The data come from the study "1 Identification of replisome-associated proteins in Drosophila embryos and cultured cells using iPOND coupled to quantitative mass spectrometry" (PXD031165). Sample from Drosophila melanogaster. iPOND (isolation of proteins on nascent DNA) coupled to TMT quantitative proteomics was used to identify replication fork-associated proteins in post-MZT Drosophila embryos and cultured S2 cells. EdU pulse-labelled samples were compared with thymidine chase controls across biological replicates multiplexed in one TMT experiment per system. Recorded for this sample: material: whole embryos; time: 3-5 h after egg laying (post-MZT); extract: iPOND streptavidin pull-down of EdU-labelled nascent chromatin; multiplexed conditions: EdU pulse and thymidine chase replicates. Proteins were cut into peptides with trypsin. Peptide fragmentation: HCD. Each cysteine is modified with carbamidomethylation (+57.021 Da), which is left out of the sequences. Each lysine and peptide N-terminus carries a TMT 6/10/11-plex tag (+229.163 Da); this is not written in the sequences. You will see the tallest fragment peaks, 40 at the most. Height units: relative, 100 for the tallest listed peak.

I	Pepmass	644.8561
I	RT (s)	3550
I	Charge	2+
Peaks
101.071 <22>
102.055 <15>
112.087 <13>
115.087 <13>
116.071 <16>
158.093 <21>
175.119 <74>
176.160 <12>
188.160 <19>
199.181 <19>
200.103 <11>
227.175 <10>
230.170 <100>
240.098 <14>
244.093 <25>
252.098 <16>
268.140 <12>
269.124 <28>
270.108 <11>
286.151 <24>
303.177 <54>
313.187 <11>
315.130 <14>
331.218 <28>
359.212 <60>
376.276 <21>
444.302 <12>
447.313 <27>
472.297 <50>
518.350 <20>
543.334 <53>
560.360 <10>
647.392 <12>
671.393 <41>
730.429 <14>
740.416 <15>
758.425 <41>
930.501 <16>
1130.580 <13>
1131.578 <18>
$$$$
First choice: ELAQSVEQR (prob. 0.99)
Mods: only the fixed ones; Theoretical neutral mass: 1287.6986 Da; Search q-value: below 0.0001; Source protein: LD17611p (U3-55K, Q8MSW9); Position in protein: 117-125; Species: Drosophila melanogaster; Order taken from the database: V6-E7
Peak labels: 175.119: y1, 303.177: y2, 930.501: y8, 359.212: b1, 472.297: b2, 543.334: b3, 671.393: b4, 758.425: b5, 158.093: y1-NH3, 286.151: y2-NH3, 740.416: b5-H2O, 331.218: a1, 444.302: a2, 730.429: a5, 200.103: internal AQ, 313.187: internal LAQ, 101.071: imm. Q, 102.055: imm. E, 112.087: imm. R-NH3, 230.170: cleaved tag